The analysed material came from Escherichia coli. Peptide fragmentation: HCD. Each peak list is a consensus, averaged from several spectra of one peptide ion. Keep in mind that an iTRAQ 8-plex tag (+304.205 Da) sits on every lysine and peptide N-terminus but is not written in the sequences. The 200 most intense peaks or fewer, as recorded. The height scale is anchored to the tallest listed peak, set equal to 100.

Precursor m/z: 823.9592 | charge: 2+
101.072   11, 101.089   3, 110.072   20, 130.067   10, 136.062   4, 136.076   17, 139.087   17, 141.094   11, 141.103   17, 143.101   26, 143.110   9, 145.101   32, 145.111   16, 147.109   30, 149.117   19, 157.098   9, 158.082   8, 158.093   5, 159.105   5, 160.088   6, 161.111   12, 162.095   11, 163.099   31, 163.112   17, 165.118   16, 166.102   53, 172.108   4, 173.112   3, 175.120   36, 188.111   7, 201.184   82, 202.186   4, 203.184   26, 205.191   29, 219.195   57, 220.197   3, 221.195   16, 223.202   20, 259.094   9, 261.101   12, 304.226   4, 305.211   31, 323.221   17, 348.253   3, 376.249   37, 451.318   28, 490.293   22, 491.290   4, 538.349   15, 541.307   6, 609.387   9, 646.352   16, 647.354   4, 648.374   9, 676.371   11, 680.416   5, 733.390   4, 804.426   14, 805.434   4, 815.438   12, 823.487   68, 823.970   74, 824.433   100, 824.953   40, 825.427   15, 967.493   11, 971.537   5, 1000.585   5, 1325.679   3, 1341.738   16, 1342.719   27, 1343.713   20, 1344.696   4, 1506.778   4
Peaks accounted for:
451.318	y1
538.349	y2
609.387	y3
680.416	y4
971.537	y7
376.249	b1
490.293	b2
676.371	b3
733.390	b4
804.426	b5
967.493	b6
348.253	a1
648.374	a3
815.438	prec-NH3++
136.076	immonium Y
305.211	cleaved tag
491.290	b2 13C
805.434	b5 13C
Possible identities:
1. ANWGAYAASK: 0.99
Elemental formula: C61[13C]14H115N19[15N]2O20
Theoretical neutral mass: 1645.9038 Da
Intensity explained: 18%
Bond coverage: 9 of 9
Source protein: Uncharacterized oxidoreductase YciK (yciK, P31808)
Residues the ladder does not order: none